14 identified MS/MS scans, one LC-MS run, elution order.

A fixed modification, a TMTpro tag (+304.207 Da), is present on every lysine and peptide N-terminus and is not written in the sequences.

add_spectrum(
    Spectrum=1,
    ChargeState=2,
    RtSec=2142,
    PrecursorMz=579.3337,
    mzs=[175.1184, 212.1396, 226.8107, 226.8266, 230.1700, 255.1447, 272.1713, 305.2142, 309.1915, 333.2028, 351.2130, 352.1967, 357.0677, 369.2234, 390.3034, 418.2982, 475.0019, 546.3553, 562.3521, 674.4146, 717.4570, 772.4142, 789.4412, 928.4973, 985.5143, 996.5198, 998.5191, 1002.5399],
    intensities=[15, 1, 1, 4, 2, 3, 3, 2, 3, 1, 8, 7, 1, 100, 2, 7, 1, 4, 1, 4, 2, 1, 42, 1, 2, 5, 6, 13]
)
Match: LQQDPPR
Certainty: 99%
PTMs: only the fixed ones | Chemical formula: C44[13C]7H85N13[15N]2O15 | Residues whose order the peaks leave open: none
Peak annotations: 175.1184 y1; 272.1713 y2; 369.2234 y3; 418.2982 b1; 546.3553 b2; 674.4146 b3; 789.4412 b4; 255.1447 y2-NH3; 351.2130 y3-H2O; 352.1967 y3-NH3; 772.4142 b4-NH3; 390.3034 a1; 305.2142 intact tag

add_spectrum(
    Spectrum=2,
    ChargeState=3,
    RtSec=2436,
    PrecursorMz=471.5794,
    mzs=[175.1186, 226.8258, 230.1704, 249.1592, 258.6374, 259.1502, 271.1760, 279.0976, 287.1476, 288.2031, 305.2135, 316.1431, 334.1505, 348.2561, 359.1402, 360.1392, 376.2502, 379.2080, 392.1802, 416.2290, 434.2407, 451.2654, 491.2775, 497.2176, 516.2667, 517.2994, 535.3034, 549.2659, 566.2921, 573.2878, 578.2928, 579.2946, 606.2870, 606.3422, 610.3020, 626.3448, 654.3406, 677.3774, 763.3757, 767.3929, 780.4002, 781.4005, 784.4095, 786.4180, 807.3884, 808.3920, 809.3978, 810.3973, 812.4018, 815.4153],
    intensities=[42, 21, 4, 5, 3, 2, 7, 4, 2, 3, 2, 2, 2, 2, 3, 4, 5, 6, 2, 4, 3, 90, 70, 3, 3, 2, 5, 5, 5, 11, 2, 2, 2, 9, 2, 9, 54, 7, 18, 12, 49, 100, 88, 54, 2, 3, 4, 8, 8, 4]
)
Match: ETAAYGHFGR
Certainty: 90%
PTMs: only the fixed ones | Chemical formula: C57[13C]7H94N16[15N]2O18 | Residues whose order the peaks leave open: E1-T2, F8-G9
Peak annotations: 175.1186 y1; 379.2080 y3; 516.2667 y4; 258.6374 y4 2+; 573.2878 y5; 287.1476 y5 2+; 807.3884 y7; 535.3034 b2; 606.3422 b3; 677.3774 b4; 305.2135 intact tag

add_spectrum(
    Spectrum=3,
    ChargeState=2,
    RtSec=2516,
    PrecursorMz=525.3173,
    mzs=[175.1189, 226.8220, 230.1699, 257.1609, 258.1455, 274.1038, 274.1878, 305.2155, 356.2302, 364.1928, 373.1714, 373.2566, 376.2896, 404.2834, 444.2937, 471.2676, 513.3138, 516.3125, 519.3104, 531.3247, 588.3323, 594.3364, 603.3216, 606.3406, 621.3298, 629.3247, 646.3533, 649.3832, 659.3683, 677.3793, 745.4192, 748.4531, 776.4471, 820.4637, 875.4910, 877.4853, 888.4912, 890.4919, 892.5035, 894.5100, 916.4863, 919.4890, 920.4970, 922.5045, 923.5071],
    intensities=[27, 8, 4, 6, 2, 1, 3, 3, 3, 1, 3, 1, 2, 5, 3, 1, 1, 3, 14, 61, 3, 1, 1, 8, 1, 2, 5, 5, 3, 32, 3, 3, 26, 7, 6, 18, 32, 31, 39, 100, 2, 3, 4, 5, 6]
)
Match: VDSAVVR
Certainty: 99%
PTMs: only the fixed ones | Chemical formula: C39[13C]7H81N11[15N]2O14 | Residues whose order the peaks leave open: none
Peak annotations: 175.1189 y1; 274.1878 y2; 373.2566 y3; 444.2937 y4; 531.3247 y5; 646.3533 y6; 404.2834 b1; 519.3104 b2; 606.3406 b3; 677.3793 b4; 776.4471 b5; 257.1609 y2-NH3; 356.2302 y3-NH3; 513.3138 y5-H2O; 629.3247 y6-NH3; 588.3323 b3-H2O; 659.3683 b4-H2O; 376.2896 a1; 649.3832 a4; 748.4531 a5; 516.3125 parent-H2O 2+; 258.1455 int SAV; 274.1038 int DSA; 373.1714 int DSAV; 305.2155 intact tag

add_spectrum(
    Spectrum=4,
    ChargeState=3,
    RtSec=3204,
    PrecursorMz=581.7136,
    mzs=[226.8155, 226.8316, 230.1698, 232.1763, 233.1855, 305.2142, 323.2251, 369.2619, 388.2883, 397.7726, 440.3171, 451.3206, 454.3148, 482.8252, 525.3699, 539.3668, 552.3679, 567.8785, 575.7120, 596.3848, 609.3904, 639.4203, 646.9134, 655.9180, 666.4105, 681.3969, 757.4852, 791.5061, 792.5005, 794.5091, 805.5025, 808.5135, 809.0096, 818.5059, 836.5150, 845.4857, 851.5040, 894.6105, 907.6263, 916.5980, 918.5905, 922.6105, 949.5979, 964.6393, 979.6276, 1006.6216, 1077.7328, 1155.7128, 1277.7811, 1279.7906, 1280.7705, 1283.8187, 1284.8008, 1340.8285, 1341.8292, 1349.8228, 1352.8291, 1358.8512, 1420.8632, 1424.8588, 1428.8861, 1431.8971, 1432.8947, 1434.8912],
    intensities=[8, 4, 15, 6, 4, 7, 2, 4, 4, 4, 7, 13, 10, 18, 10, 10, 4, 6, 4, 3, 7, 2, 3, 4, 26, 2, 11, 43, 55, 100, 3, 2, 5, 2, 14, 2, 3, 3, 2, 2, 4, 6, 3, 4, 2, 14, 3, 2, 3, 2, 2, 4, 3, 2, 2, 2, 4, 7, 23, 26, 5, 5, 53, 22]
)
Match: KGLGIGGTK
Certainty: 99%
PTMs: only the fixed ones | Chemical formula: C60[13C]21H142N14[15N]6O20 | Residues whose order the peaks leave open: none
Peak annotations: 451.3206 y1; 552.3679 y2; 609.3904 y3; 666.4105 y4; 836.5150 y6; 949.5979 y7; 1006.6216 y8; 369.2619 b1 2+; 397.7726 b2 2+; 907.6263 b3; 454.3148 b3 2+; 964.6393 b4; 482.8252 b4 2+; 1077.7328 b5; 539.3668 b5 2+; 567.8785 b6 2+; 596.3848 b7 2+; 646.9134 b8 2+; 818.5059 y6-H2O; 575.7120 parent-H2O 3+; 305.2142 intact tag

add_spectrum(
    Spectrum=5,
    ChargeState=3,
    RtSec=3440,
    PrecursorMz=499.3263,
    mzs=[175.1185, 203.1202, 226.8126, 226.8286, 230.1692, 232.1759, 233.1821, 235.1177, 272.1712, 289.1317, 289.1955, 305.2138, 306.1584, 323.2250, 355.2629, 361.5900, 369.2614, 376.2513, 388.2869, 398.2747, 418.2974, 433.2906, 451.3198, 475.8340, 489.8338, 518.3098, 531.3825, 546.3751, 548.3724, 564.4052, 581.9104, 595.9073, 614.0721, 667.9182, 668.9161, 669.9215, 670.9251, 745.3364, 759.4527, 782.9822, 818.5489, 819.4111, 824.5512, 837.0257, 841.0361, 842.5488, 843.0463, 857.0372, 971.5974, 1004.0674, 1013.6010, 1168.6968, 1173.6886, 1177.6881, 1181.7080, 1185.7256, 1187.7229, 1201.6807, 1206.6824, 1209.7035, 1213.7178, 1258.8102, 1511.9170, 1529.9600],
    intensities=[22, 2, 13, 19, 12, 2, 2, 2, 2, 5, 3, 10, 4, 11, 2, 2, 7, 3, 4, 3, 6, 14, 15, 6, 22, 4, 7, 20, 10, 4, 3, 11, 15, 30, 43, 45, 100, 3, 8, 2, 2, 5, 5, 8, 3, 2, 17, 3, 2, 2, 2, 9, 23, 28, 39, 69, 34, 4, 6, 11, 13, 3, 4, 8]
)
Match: KQLIVMR
Certainty: 90%
PTMs: only the fixed ones | Chemical formula: C55[13C]14H124N14[15N]4O15S | Residues whose order the peaks leave open: none
Peak annotations: 175.1185 y1; 306.1584 y2; 203.1202 y3 2+; 518.3098 y4; 759.4527 y6; 369.2614 b1 2+; 433.2906 b2 2+; 489.8338 b3 2+; 546.3751 b4 2+; 595.9073 b5 2+; 289.1317 y2-NH3; 305.2138 intact tag

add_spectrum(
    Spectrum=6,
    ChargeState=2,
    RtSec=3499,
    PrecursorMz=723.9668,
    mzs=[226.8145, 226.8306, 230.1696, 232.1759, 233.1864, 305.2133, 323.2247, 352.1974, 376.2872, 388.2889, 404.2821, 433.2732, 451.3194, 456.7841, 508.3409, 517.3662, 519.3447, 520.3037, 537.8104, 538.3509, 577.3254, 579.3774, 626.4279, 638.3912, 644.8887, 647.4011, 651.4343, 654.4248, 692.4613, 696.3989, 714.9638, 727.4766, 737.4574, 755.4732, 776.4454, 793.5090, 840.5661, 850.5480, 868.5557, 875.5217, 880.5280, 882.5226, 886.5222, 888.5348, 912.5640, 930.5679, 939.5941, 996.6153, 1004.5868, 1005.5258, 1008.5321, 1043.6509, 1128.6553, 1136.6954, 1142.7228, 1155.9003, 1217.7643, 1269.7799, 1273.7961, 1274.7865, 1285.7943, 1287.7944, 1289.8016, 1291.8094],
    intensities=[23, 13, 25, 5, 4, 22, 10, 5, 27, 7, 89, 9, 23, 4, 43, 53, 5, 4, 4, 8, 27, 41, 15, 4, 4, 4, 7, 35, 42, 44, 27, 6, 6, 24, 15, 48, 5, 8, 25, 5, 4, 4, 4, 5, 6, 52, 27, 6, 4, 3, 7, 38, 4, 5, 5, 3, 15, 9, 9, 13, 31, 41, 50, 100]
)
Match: VLHTLAGK
Certainty: 99%
PTMs: only the fixed ones | Chemical formula: C54[13C]14H117N13[15N]4O16 | Residues whose order the peaks leave open: none
Peak annotations: 451.3194 y1; 508.3409 y2; 579.3774 y3; 692.4613 y4; 793.5090 y5; 930.5679 y6; 1043.6509 y7; 404.2821 b1; 517.3662 b2; 654.4248 b3; 755.4732 b4; 868.5557 b5; 939.5941 b6; 996.6153 b7; 912.5640 y6-H2O; 456.7841 y6-H2O 2+; 737.4574 b4-H2O; 850.5480 b5-H2O; 376.2872 a1; 626.4279 a3; 727.4766 a4; 840.5661 a5; 714.9638 parent-H2O 2+; 352.1974 int LHT; 305.2133 intact tag

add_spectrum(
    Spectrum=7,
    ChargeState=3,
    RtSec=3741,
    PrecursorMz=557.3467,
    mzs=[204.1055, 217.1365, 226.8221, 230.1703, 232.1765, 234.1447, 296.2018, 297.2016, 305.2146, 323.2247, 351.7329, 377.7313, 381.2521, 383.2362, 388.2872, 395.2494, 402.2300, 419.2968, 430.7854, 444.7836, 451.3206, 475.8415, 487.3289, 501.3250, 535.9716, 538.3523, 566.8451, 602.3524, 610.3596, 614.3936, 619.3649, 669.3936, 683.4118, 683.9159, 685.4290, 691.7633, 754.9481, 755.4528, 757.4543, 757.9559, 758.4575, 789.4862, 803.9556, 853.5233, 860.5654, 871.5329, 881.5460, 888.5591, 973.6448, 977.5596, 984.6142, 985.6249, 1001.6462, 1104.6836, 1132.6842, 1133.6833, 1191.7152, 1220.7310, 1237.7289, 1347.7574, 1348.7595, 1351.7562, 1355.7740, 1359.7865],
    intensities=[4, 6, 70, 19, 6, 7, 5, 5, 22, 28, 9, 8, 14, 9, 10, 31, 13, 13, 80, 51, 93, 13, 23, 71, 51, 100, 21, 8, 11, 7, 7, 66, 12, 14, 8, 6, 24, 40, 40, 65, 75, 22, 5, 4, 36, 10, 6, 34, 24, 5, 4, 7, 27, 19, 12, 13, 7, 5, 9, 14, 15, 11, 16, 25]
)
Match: RAVASVLMSK
Certainty: 99%
PTMs: only the fixed ones | Chemical formula: C61[13C]14H134N16[15N]4O19S | Residues whose order the peaks leave open: R1-A4
Peak annotations: 451.3206 y1; 538.3523 y2; 669.3936 y3; 881.5460 y5; 351.7329 b4 2+; 789.4862 b5; 395.2494 b5 2+; 888.5591 b6; 444.7836 b6 2+; 1001.6462 b7; 501.3250 b7 2+; 1132.6842 b8; 566.8451 b8 2+; 610.3596 b9 2+; 1191.7152 y9-H2O; 614.3936 b3-NH3; 685.4290 b4-NH3; 871.5329 b6-NH3; 984.6142 b7-NH3; 860.5654 a6; 973.6448 a7; 1104.6836 a8; 305.2146 intact tag; 1133.6833 b8 13C

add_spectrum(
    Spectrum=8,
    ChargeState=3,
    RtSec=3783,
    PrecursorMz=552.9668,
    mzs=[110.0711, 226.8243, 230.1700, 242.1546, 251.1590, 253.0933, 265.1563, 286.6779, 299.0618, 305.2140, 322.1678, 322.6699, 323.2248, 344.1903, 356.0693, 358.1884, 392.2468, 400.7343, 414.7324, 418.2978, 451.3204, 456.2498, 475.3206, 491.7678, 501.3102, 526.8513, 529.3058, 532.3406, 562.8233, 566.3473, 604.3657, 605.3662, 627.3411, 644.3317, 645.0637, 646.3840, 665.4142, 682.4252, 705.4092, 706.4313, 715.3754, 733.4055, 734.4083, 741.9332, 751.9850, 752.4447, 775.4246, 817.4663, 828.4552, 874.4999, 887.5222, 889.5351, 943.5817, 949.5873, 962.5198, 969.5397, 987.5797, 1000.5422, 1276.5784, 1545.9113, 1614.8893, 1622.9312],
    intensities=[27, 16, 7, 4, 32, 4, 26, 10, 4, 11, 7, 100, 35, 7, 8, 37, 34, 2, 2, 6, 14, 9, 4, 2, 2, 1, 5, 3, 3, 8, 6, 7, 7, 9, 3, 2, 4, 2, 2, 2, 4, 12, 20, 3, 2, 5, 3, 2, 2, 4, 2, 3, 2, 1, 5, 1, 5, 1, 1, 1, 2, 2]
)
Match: LNNEVLHEVQAS
Certainty: 90%
PTMs: only the fixed ones | Chemical formula: C65[13C]7H118N18[15N]2O24 | Residues whose order the peaks leave open: V9-S12
Peak annotations: 418.2978 b1; 532.3406 b2; 646.3840 b3; 775.4246 b4; 874.4999 b5; 987.5797 b6; 562.8233 b7 2+; 627.3411 b8 2+; 110.0711 H immonium; 305.2140 intact tag

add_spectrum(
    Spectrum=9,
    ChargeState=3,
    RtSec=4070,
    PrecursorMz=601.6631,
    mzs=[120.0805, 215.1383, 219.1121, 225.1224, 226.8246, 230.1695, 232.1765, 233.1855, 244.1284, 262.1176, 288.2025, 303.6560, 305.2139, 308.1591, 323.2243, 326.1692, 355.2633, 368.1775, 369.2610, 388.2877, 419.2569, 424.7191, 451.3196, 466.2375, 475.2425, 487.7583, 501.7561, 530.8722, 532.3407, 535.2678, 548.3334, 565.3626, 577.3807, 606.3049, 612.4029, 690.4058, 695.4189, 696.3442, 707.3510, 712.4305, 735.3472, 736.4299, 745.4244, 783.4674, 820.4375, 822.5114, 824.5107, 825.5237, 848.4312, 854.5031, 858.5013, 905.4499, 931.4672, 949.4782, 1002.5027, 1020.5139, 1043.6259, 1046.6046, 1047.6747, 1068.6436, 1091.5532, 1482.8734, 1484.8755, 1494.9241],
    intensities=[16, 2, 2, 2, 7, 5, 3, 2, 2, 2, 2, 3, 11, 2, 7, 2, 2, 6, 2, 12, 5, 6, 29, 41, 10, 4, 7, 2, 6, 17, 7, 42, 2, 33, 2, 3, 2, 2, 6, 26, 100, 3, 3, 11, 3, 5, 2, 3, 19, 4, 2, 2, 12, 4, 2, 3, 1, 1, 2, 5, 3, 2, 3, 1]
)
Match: DDAELTAAFNK
Certainty: 99%
PTMs: only the fixed ones | Chemical formula: C67[13C]14H129N15[15N]4O26 | Residues whose order the peaks leave open: D1-D2
Peak annotations: 451.3196 y1; 565.3626 y2; 712.4305 y3; 783.4674 y4; 854.5031 y5; 1068.6436 y7; 535.2678 b2; 606.3049 b3; 735.3472 b4; 848.4312 b5; 949.4782 b6; 1020.5139 b7; 1091.5532 b8; 548.3334 y2-NH3; 931.4672 b6-H2O; 1002.5027 b7-H2O; 707.3510 a4; 820.4375 a5; 215.1383 int LT; 219.1121 int AF; 244.1284 int TAA; 262.1176 int FN; 120.0805 F immonium; 305.2139 intact tag

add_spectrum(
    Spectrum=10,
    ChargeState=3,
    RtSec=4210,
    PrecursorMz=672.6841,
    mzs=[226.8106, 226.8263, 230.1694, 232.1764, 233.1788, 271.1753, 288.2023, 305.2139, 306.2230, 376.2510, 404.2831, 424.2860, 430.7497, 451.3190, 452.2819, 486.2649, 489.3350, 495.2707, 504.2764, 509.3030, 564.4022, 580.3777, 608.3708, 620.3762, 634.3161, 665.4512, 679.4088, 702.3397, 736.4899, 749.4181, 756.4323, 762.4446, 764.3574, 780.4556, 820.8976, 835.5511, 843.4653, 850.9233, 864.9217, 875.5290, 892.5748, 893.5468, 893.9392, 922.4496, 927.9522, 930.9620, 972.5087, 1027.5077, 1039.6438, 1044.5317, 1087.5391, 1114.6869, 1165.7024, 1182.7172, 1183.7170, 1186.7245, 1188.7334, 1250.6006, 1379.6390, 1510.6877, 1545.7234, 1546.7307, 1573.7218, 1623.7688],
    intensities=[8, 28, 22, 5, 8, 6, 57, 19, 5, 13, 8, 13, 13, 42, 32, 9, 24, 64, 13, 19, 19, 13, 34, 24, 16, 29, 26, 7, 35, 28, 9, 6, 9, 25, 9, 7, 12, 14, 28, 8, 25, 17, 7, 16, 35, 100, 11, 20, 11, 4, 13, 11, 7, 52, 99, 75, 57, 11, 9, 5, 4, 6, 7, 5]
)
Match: ALMEYDESLRSELR
Certainty: 99%
PTMs: only the fixed ones | Chemical formula: C80[13C]7H143N21[15N]2O29S | Residues whose order the peaks leave open: Y5-D6, S8-R10, S11-E12, L13-R14
Peak annotations: 288.2023 y2; 504.2764 y4; 430.7497 y7 2+; 495.2707 y8 2+; 634.3161 y10 2+; 764.3574 y12 2+; 820.8976 y13 2+; 376.2510 b1; 489.3350 b2; 620.3762 b3; 749.4181 b4; 1027.5077 b6; 864.9217 b12 2+; 271.1753 y2-NH3; 486.2649 y4-H2O; 756.4323 y6-NH3; 843.4653 y7-NH3; 972.5087 y8-NH3; 1087.5391 y9-NH3; 1250.6006 y10-NH3; 1379.6390 y11-NH3; 1510.6877 y12-NH3; 1623.7688 y13-NH3; 305.2139 intact tag

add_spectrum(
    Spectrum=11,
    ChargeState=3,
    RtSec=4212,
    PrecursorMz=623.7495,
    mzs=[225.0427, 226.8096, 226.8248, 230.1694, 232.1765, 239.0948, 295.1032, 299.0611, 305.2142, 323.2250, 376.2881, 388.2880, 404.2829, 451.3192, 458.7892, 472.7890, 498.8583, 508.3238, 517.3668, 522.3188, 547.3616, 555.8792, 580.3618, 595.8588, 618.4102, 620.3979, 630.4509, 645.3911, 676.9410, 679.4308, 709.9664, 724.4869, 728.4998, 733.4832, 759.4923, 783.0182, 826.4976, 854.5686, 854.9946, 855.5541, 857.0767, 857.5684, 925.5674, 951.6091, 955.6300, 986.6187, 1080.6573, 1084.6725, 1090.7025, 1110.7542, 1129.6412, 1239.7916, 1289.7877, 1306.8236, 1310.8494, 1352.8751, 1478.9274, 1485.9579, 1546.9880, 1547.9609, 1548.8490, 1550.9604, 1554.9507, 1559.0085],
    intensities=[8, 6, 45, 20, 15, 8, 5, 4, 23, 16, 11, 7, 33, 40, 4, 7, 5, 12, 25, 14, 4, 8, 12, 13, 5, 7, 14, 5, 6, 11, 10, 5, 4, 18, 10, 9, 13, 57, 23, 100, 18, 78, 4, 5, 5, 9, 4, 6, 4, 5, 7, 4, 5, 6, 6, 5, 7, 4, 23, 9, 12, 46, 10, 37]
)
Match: VLIENLKK
Certainty: 99%
PTMs: only the fixed ones | Chemical formula: C68[13C]21H156N14[15N]6O21 | Residues whose order the peaks leave open: none
Peak annotations: 451.3192 y1; 498.8583 y3 2+; 1110.7542 y4; 555.8792 y4 2+; 1239.7916 y5; 620.3979 y5 2+; 1352.8751 y6; 676.9410 y6 2+; 733.4832 y7 2+; 404.2829 b1; 517.3668 b2; 630.4509 b3; 759.4923 b4; 986.6187 b6; 709.9664 b7 2+; 547.3616 y4-NH3 2+; 376.2881 a1; 305.2142 intact tag

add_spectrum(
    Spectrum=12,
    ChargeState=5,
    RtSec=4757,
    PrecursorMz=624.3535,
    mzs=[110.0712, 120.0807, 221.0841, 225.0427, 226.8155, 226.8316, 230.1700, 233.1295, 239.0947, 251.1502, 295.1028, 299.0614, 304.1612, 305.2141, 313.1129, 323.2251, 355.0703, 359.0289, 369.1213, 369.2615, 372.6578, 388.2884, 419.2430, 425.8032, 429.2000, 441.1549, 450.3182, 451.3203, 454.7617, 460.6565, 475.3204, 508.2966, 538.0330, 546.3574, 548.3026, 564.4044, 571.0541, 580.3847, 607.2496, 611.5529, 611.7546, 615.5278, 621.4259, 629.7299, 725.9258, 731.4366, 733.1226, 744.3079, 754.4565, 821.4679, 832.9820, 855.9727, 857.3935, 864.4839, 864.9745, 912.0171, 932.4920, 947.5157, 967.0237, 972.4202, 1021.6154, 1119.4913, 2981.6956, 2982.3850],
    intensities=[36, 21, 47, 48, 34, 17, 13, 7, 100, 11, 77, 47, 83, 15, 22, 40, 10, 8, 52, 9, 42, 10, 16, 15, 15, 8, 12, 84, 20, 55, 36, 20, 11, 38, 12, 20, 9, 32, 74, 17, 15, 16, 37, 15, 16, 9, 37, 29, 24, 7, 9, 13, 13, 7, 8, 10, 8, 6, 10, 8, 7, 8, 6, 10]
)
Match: KLPKPYVM[+15.9949]LFDLHGMDER
Certainty: 99%
PTMs: oxidation on M8 | Chemical formula: C124[13C]21H232N28[15N]6O36S2 | Residues whose order the peaks leave open: P3-K4, P5-V7, M8-L9, G14-D16, E17-R18
Peak annotations: 304.1612 y2; 607.2496 y5; 744.3079 y6; 372.6578 y6 2+; 857.3935 y7; 429.2000 y7 2+; 972.4202 y8; 1119.4913 y9; 369.2615 b1 2+; 425.8032 b2 2+; 460.6565 b4 3+; 580.3847 b7 3+; 754.4565 b11 3+; 611.5529 parent-CH4SO 5+; 441.1549 int HGMD; 110.0712 H immonium; 120.0807 F immonium; 305.2141 intact tag; 611.7546 parent-CH4SO 5+ 13C

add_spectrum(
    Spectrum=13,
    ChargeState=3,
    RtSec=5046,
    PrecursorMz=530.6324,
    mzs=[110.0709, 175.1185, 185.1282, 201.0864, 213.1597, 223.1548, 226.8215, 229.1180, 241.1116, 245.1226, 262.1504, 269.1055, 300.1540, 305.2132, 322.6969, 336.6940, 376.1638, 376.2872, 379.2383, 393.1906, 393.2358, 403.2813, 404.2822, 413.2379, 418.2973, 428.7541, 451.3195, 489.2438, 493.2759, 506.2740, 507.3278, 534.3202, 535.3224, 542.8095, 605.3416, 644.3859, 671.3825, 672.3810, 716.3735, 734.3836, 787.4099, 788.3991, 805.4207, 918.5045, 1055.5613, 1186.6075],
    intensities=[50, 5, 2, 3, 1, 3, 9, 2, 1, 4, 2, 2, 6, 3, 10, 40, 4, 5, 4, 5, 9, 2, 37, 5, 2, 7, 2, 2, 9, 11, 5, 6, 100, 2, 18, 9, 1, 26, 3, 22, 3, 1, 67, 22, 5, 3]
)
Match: VMHIAEVLMSR
Certainty: 99%
PTMs: only the fixed ones | Chemical formula: C63[13C]7H121N17[15N]2O18S2 | Residues whose order the peaks leave open: none
Peak annotations: 175.1185 y1; 262.1504 y2; 393.1906 y3; 506.2740 y4; 605.3416 y5; 734.3836 y6; 805.4207 y7; 918.5045 y8; 1055.5613 y9; 1186.6075 y10; 404.2822 b1; 535.3224 b2; 672.3810 b3; 336.6940 b3 2+; 393.2358 b4 2+; 428.7541 b5 2+; 493.2759 b6 2+; 542.8095 b7 2+; 245.1226 y2-NH3; 376.1638 y3-NH3; 489.2438 y4-NH3; 716.3735 y6-H2O; 787.4099 y7-H2O; 788.3991 y7-NH3; 376.2872 a1; 507.3278 a2; 644.3859 a3; 185.1282 int IA; 201.0864 int AE; 213.1597 int VL; 229.1180 int EV; 241.1116 int MH-CO; 269.1055 int MH; 300.1540 int AEV; 413.2379 int IAEV; 110.0709 H immonium; 305.2132 intact tag

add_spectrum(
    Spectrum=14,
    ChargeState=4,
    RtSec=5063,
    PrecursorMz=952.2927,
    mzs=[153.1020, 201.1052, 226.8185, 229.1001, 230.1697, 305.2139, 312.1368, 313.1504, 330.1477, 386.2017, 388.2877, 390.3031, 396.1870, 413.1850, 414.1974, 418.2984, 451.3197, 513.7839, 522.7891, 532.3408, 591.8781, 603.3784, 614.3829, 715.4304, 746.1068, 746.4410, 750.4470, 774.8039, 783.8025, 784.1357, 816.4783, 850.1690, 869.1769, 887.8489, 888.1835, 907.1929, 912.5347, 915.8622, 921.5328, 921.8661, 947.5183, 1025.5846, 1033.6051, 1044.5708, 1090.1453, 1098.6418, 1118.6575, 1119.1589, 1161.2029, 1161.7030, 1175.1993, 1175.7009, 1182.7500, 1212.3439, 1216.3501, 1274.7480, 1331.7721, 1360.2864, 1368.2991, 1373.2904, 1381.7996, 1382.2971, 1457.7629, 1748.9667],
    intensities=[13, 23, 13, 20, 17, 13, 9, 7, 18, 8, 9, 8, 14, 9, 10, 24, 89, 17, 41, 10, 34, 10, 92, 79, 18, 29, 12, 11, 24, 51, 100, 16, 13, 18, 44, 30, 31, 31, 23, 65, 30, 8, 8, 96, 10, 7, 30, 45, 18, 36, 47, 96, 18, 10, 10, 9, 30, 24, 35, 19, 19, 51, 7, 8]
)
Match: INAFKPTADRPFVLGLPTGGTPMTTYK
Certainty: 99%
PTMs: only the fixed ones | Chemical formula: C157[13C]21H284N36[15N]6O46S | Residues whose order the peaks leave open: P6-V13, P17-G20
Peak annotations: 451.3197 y1; 614.3829 y2; 715.4304 y3; 816.4783 y4; 947.5183 y5; 1044.5708 y6; 522.7891 y6 2+; 1457.7629 y11; 418.2984 b1; 532.3408 b2; 603.3784 b3; 750.4470 b4; 1182.7500 b5; 591.8781 b5 2+; 1033.6051 b13 2+; 1090.1453 b14 2+; 1118.6575 b15 2+; 746.1068 b15 3+; 1175.1993 b16 2+; 783.8025 b16 3+; 887.8489 b20 3+; 1381.7996 b21 2+; 921.5328 b21 3+; 513.7839 y6-H2O 2+; 1373.2904 b21-NH3 2+; 390.3031 a1; 201.1052 int PM-CO; 229.1001 int PM; 312.1368 int TPM-H2O; 313.1504 int PTGG; 330.1477 int TPM; 414.1974 int PTGGT; 305.2139 intact tag; 746.4410 b15 3+ 13C; 784.1357 b16 3+ 13C; 888.1835 b20 3+ 13C; 921.8661 b21 3+ 13C; 1119.1589 b15 2+ 13C; 1175.7009 b16 2+ 13C; 1382.2971 b21 2+ 13C

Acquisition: The peptides result from digestion with trypsin. Instrument for these spectra: Orbitrap Fusion Lumos.